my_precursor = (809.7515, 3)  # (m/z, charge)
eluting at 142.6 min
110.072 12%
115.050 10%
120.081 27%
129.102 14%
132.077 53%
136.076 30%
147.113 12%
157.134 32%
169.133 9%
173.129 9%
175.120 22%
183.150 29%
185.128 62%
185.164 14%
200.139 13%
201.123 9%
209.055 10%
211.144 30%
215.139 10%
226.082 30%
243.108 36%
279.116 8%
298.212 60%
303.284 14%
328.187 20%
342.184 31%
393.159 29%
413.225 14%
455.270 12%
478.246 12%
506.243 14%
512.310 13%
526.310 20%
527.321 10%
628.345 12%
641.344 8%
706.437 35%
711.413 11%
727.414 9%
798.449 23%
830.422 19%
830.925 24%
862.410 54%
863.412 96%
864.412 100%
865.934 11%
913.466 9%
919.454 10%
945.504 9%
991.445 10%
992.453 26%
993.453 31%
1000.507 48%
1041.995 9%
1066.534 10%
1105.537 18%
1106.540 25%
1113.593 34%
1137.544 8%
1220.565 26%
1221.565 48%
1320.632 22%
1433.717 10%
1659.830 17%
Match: NQPLMIAPVSTDNTFAVSHLGSK
Confidence in the match: 0.90
Mods: none
Chemical formula: C106H171N29O34S
Calculated monoisotopic mass: 2426.2264 Da
Precursor mass error: +2.6 ppm
Backbone bonds with an ion: 8 of 22
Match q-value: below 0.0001
Source protein: Protein piccolo (PCLO, Q9Y6V0)
Organism: Homo sapiens
Order taken from the database: N1-Q2, P3-I6, P8-T14, S18-S22
Ion assignments:
- b2, 243.108
- b2-NH3, 226.082
- imm. F, 120.081
- y16^2+ iso1, 830.925
- y8, 798.449
- y16^2+, 830.422
- y16, 1659.830
- y1-H2O, 129.102
- y6, 628.345
- imm. H, 110.072
- y1, 147.113
- y17^2+, 865.934
- y7, 727.414
- y9, 945.504
- y18-H2O^2+, 913.466
Another precursor seems to contribute: AILVDLEPGTMDSVR, charge 2, m/z 808.42; its peaks: y1 175.120, b2 185.128, b3 298.212, b5 512.310, y8 862.410, y9 991.445

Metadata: The sample originates from Homo sapiens. Recorded for this sample: material: brain tissue; clinical group: control. Digestion of the proteins employed trypsin. Data were collected with HCD fragmentation on Q Exactive HF.